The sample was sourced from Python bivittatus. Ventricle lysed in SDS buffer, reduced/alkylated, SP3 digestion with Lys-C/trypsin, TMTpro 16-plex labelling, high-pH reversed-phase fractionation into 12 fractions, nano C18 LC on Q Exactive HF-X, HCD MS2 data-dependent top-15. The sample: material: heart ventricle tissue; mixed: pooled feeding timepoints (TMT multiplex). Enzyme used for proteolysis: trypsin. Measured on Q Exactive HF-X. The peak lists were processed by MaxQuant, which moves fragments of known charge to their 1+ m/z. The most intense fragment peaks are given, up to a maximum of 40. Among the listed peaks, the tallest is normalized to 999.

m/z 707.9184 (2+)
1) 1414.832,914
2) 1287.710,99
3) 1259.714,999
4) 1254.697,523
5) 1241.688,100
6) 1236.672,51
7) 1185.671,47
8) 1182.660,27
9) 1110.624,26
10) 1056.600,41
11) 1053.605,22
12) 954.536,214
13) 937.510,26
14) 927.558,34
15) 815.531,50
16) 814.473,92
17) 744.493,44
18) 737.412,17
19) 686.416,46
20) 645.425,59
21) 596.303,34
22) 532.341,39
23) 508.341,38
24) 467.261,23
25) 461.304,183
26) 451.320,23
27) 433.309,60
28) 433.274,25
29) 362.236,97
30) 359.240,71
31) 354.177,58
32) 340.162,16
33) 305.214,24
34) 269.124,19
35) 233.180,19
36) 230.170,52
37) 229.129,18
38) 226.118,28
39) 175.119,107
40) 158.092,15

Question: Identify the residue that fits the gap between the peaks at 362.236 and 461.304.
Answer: Subtraction gives 99.068, which matches the residue mass of valine (V) (99.068).

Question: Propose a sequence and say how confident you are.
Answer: {"[TMTpro]-GVPQQIELAR": "99%"}

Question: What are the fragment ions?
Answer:
- 175.119: y1+
- 359.240: y3+
- 954.536: y8+
- 1053.605: y9+
- 362.236: b1+
- 461.304: b2+
- 686.416: b4+
- 814.473: b5+
- 927.558: b6+
- 1056.600: b7+
- 158.092: y1-NH3+
- 229.129: y2-NH3+
- 937.510: y8-NH3+
- 433.309: a2+
- 1414.832: p+
- 354.177: internal-PQQ
- 467.261: internal-PQQI
- 596.303: internal-PQQIE
- 305.214: cleaved tag

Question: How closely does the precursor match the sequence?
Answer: From the calculated m/z, 707.9205, an error of -3.0 ppm follows.

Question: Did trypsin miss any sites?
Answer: No missed cleavages.

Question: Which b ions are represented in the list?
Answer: b1, b2, b4, b5, b6 and b7.